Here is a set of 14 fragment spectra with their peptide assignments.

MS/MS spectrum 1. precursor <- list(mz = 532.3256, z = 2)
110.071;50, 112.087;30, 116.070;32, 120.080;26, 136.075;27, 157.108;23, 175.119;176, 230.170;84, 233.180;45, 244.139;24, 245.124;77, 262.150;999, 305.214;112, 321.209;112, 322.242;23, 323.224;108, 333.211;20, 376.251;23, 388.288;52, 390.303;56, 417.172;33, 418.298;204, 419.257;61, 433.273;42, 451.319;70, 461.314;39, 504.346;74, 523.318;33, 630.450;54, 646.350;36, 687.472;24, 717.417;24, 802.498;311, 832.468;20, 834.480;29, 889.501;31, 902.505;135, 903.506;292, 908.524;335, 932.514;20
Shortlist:
1) (+304.21)-ILVGDSR (prob. 95%)
Formula: C40[13C]7H83N11[15N]2O14; Matched intensity: 55%; Bond coverage: 5 of 6; Residues whose order the peaks leave open: L2-V3
Fragment annotation: 112.087 -> imm. R-NH3, 157.108 -> y1-H2O, 175.119 -> y1, 244.139 -> y2-H2O, 245.124 -> y2-NH3, 262.150 -> y2, 305.214 -> whole tag, 390.303 -> a1, 417.172 -> y4-NH3, 418.298 -> b1, 523.318 -> prec-H2O(2+), 630.450 -> b3, 646.350 -> y6, 687.472 -> b4, 802.498 -> b5

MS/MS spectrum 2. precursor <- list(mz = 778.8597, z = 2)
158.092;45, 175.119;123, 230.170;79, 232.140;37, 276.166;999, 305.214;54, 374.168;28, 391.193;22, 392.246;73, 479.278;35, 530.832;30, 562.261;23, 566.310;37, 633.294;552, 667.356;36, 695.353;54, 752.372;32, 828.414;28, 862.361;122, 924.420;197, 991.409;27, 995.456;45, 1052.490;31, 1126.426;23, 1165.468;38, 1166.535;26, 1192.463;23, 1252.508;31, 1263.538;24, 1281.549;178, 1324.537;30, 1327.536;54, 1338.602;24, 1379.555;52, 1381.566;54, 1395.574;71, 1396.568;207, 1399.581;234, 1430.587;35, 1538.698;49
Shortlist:
1) (+304.21)-SSSEGGDAGNDTR (prob. 99%)
Formula: C53[13C]7H98N18[15N]2O28; Matched intensity: 73%; Bond coverage: 11 of 12; Residues whose order the peaks leave open: G6-D7
Fragment annotation: 158.092 -> y1-NH3, 175.119 -> y1, 276.166 -> y2, 305.214 -> whole tag, 374.168 -> y3-NH3, 391.193 -> y3, 392.246 -> b1, 479.278 -> b2, 562.261 -> y5, 566.310 -> b3, 633.294 -> y6, 667.356 -> a4, 695.353 -> b4, 752.372 -> b5, 862.361 -> y9, 924.420 -> b7, 991.409 -> y10, 995.456 -> b8, 1052.490 -> b9, 1165.468 -> y12, 1166.535 -> b10, 1263.538 -> b11-H2O, 1281.549 -> b11

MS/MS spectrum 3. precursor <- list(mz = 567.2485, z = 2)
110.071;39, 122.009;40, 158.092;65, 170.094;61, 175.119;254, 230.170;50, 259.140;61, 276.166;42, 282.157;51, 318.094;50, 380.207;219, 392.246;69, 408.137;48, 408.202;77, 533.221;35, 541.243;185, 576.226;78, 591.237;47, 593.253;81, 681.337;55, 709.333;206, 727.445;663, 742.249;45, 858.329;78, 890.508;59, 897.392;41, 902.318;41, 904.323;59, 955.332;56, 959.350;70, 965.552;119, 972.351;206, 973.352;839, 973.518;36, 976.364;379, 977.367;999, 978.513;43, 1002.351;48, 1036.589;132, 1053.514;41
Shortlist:
1) [+304.2071]-SC[+45.9877]PAC[+45.9877]TR (prob. 90%)
Fragment annotation: 158.092 -> y1-NH3, 175.119 -> y1, 259.140 -> y2-NH3, 276.166 -> y2, 318.094 -> C[+45.9877]PA internal, 392.246 -> b1, 408.137 -> y3-NH3, 541.243 -> b2, 576.226 -> y5-NH3, 593.253 -> y5, 681.337 -> a4, 709.333 -> b4, 742.249 -> y6, 858.329 -> b5

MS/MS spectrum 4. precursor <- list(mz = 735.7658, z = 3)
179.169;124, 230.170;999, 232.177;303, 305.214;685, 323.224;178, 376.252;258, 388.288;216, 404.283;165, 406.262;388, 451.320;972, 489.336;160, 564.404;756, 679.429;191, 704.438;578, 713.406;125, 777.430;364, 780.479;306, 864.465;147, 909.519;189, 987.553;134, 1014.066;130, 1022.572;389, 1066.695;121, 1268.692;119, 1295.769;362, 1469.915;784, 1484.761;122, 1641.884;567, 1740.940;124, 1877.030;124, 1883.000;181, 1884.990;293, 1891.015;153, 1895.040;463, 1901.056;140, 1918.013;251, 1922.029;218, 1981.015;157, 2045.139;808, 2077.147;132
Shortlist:
1) (+304.21)-TLEESK(+304.21)ETDIK(+304.21) (prob. 99%)
Formula: C78[13C]21H168N16[15N]6O32; Matched intensity: 36%; Bond coverage: 8 of 10; Residues whose order the peaks leave open: L2-E4
Fragment annotation: 305.214 -> whole tag, 406.262 -> b1, 451.320 -> y1, 564.404 -> y2, 679.429 -> y3, 713.406 -> b7(2+), 777.430 -> b4, 780.479 -> y4, 864.465 -> b5, 909.519 -> y5, 1641.884 -> b9

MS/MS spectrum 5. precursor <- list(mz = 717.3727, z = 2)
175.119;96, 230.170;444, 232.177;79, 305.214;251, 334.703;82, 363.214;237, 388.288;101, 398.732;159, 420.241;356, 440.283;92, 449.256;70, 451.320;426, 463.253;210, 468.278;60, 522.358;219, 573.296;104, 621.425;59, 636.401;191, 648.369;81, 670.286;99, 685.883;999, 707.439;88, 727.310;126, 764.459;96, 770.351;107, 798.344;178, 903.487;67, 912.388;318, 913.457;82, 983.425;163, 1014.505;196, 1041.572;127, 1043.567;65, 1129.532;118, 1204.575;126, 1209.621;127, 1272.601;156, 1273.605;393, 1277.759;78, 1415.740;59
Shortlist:
1) [+304.2071]-DTC[+45.9877]GANAK[+304.2071] (prob. 90%)
Fragment annotation: 305.214 -> whole tag, 420.241 -> b1, 451.320 -> y1, 522.358 -> y2, 636.401 -> y3, 670.286 -> b3, 707.439 -> y4, 727.310 -> b4, 764.459 -> y5, 770.351 -> a5, 798.344 -> b5, 912.388 -> b6, 913.457 -> y6, 983.425 -> b7, 1014.505 -> y7

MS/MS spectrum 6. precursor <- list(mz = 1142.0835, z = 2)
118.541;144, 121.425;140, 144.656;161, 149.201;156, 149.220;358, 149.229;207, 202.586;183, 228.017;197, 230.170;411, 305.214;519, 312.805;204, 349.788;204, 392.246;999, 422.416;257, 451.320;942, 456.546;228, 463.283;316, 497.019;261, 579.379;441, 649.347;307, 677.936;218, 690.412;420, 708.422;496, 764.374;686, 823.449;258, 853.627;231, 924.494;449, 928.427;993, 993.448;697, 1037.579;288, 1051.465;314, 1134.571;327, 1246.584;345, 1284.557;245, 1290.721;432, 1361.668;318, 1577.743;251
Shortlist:
1) (+304.21)-SAGEDNDGPVLTDEQK(+304.21) (prob. 99%)
Formula: C83[13C]14H157N21[15N]4O37; Matched intensity: 56%; Bond coverage: 11 of 15; Residues whose order the peaks leave open: G3-E4, N6-D7, G8-V10
Fragment annotation: 305.214 -> whole tag, 392.246 -> b1, 451.320 -> y1, 463.283 -> b2, 579.379 -> y2, 649.347 -> b4, 690.412 -> y3-H2O, 708.422 -> y3, 764.374 -> b5, 823.449 -> y4, 924.494 -> y5, 993.448 -> b7, 1037.579 -> y6, 1246.584 -> b10, 1290.721 -> y9

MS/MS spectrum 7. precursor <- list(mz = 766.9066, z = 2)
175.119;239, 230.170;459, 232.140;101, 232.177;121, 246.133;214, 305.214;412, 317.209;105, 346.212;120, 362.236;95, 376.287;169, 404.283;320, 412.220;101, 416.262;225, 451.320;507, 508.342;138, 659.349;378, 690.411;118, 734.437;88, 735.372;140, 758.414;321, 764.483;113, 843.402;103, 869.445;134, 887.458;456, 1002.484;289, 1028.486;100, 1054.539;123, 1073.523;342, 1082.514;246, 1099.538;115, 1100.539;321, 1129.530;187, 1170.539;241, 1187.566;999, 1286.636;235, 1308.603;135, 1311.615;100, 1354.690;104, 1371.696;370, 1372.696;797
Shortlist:
1) [+304.2071]-VTGQQC[+45.9877]DK[+304.2071] (prob. 90%)
Fragment annotation: 305.214 -> whole tag, 376.287 -> a1, 404.283 -> b1, 451.320 -> y1, 690.411 -> b4, 843.402 -> y4, 1028.486 -> y6, 1129.530 -> y7

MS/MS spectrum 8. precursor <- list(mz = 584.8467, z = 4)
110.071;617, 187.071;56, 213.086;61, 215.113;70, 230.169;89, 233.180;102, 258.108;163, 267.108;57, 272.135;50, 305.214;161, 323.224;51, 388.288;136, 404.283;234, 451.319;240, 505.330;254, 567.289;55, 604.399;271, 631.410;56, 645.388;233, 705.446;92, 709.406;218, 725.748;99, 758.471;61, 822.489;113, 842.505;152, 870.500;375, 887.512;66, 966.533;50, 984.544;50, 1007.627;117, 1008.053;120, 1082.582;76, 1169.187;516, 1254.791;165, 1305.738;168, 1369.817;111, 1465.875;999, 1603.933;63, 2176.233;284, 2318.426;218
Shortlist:
1) (+304.21)-VTVEHPDK(+304.21)LEEK(+304.21) (prob. 99%)
Formula: C86[13C]21H177N19[15N]6O31; Matched intensity: 48%; Bond coverage: 10 of 11; Residues whose order the peaks leave open: none
Fragment annotation: 110.071 -> imm. H, 305.214 -> whole tag, 404.283 -> b1, 451.319 -> y1, 505.330 -> b2, 604.399 -> b3, 645.388 -> PDK(+304.21) internal, 709.406 -> y3, 758.471 -> PDK(+304.21)L internal, 822.489 -> y4, 842.505 -> a5, 870.500 -> b5, 887.512 -> PDK(+304.21)LE internal, 1082.582 -> b7, 1254.791 -> y5, 1369.817 -> y6, 1603.933 -> y8

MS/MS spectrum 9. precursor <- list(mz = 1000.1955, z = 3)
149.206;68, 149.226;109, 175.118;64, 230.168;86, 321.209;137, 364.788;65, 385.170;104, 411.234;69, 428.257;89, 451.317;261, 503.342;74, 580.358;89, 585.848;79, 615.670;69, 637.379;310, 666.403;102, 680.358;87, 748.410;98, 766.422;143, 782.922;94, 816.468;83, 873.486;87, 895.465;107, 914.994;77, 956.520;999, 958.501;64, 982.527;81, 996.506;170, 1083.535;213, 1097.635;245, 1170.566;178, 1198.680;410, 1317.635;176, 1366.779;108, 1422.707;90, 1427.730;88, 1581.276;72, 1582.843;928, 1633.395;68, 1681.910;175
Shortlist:
1) (+304.21)-K(+304.21)GSSETPATDVFSSTEEGEK(+304.21) (prob. 99%)
Formula: C110[13C]21H211N25[15N]6O47; Matched intensity: 60%; Bond coverage: 13 of 19; Residues whose order the peaks leave open: K1-E5, P7-A8, T9-D10
Fragment annotation: 385.170 -> PATD internal, 451.317 -> y1, 580.358 -> y2, 637.379 -> y3, 748.410 -> y4-H2O, 766.422 -> y4, 782.922 -> b10-H2O(2+), 895.465 -> y5, 914.994 -> b12(2+), 958.501 -> b13(2+), 996.506 -> y6, 1083.535 -> y7, 1097.635 -> b5, 1170.566 -> y8, 1198.680 -> b6, 1317.635 -> y9, 1366.779 -> b8, 1582.843 -> b10, 1681.910 -> b11

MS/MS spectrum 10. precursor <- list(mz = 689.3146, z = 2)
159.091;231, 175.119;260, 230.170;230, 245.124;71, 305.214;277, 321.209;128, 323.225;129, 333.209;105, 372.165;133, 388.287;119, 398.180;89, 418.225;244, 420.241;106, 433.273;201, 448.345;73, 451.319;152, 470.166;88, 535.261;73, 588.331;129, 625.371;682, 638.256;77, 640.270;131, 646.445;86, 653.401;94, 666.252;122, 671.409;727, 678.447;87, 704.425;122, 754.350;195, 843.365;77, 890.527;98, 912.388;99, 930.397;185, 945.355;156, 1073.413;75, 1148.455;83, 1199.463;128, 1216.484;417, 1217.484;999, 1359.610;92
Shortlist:
1) [+304.2071]-QC[+45.9877]SSSSWSR (prob. 90%)
Fragment annotation: 159.091 -> imm. W, 175.119 -> y1, 245.124 -> y2-NH3, 305.214 -> whole tag, 433.273 -> b1, 535.261 -> y4, 843.365 -> b5, 912.388 -> b6-H2O, 930.397 -> b6, 945.355 -> y8

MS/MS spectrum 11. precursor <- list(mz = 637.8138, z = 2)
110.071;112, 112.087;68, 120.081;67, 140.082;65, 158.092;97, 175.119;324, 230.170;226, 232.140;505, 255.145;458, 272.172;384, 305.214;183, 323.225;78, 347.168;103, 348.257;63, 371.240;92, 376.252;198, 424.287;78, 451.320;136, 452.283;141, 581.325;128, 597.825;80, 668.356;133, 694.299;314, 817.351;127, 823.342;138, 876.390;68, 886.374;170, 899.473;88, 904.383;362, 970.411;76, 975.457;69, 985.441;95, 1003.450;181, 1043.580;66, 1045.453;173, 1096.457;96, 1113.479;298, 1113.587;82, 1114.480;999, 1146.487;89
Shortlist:
1) [+304.2071]-FESC[+45.9877]SVPR (prob. 90%)
Fragment annotation: 112.087 -> imm. R-NH3, 120.081 -> imm. F, 158.092 -> y1-NH3, 175.119 -> y1, 255.145 -> y2-NH3, 272.172 -> y2, 305.214 -> whole tag, 371.240 -> y3, 424.287 -> a1, 452.283 -> b1, 581.325 -> b2, 668.356 -> b3, 694.299 -> y6, 817.351 -> b4, 823.342 -> y7, 876.390 -> a5, 886.374 -> b5-H2O, 904.383 -> b5, 975.457 -> a6, 985.441 -> b6-H2O, 1003.450 -> b6

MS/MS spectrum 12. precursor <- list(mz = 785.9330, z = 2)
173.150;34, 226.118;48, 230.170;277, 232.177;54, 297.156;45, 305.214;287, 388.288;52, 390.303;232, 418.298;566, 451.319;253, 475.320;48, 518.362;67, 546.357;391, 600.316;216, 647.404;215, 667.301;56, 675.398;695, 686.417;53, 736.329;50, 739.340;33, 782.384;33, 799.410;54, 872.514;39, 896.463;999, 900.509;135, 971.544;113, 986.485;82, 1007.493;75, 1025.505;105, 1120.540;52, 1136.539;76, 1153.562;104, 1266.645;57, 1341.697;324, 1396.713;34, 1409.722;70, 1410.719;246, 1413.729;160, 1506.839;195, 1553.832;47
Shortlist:
1) [+304.2071]-LQEPQAC[+45.9877]K[+304.2071] (prob. 90%)
Fragment annotation: 226.118 -> PQ internal, 297.156 -> PQA internal, 305.214 -> whole tag, 390.303 -> a1, 418.298 -> b1, 451.319 -> y1, 518.362 -> a2, 546.357 -> b2, 600.316 -> y2, 647.404 -> a3, 675.398 -> b3, 782.384 -> y4-NH3, 799.410 -> y4, 872.514 -> a5, 896.463 -> y5, 900.509 -> b5, 971.544 -> b6, 1007.493 -> y6-H2O, 1025.505 -> y6, 1120.540 -> b7, 1136.539 -> y7-NH3, 1153.562 -> y7

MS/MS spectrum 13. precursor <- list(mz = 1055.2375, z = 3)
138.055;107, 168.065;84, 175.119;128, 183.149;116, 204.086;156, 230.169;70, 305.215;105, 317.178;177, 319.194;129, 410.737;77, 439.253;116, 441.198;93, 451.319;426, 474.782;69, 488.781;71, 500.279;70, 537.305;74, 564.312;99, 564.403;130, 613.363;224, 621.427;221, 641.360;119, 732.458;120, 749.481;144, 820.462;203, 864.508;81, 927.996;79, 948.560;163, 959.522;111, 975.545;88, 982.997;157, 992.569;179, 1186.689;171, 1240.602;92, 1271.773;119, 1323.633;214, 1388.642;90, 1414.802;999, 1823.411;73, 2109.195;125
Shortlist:
1) (+304.21)-RFPDGVPLLDPIDDM(+15.99)GIQDQGLK(+304.21) (prob. 99%)
Formula: C128[13C]14H229N31[15N]4O43S; Matched intensity: 57%; Bond coverage: 12 of 22; Residues whose order the peaks leave open: R1-D4, G5-V6, L9-D10, P11-D14, M15-I17
Fragment annotation: 305.215 -> whole tag, 410.737 -> b4(2+), 439.253 -> PLLD internal, 441.198 -> DPID internal, 451.319 -> y1, 488.781 -> b6(2+), 537.305 -> b7(2+), 564.403 -> y2, 621.427 -> y3, 732.458 -> y4-NH3, 749.481 -> y4, 820.462 -> b4, 864.508 -> y5, 927.996 -> b14(2+), 959.522 -> b6-NH3, 975.545 -> y6-NH3, 992.569 -> y6, 1186.689 -> b8, 1414.802 -> b10

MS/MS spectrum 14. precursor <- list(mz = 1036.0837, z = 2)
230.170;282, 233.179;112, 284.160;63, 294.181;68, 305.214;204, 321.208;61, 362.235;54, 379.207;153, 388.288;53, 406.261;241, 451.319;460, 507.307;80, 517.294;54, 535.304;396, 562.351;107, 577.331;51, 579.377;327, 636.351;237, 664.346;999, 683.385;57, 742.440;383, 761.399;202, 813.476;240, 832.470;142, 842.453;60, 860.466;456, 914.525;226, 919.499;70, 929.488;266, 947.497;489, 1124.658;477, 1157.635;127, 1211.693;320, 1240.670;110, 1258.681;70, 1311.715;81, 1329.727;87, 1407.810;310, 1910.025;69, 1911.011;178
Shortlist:
1) (+304.21)-TEEPVSPLTAYQK(+304.21) (prob. 99%)
Formula: C81[13C]14H153N17[15N]4O29; Matched intensity: 86%; Bond coverage: 11 of 12; Residues whose order the peaks leave open: P7-L8
Fragment annotation: 284.160 -> PVS internal, 305.214 -> whole tag, 406.261 -> b1, 451.319 -> y1, 507.307 -> a2, 517.294 -> b2-H2O, 535.304 -> b2, 562.351 -> y2-NH3, 579.377 -> y2, 636.351 -> a3, 664.346 -> b3, 742.440 -> y3, 761.399 -> b4, 813.476 -> y4, 832.470 -> a5, 842.453 -> b5-H2O, 860.466 -> b5, 914.525 -> y5, 919.499 -> a6, 929.488 -> b6-H2O, 947.497 -> b6, 1124.658 -> y7, 1157.635 -> b8, 1211.693 -> y8, 1240.670 -> b9-H2O, 1258.681 -> b9, 1311.715 -> b10-H2O, 1329.727 -> b10, 1407.810 -> y10

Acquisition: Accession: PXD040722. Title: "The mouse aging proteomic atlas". Species: Mus musculus. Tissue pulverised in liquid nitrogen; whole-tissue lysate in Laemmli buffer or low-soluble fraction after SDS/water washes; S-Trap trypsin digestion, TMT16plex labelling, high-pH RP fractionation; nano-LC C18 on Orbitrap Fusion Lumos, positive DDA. Protease for the digest: trypsin. MS instrument: Orbitrap Fusion Lumos.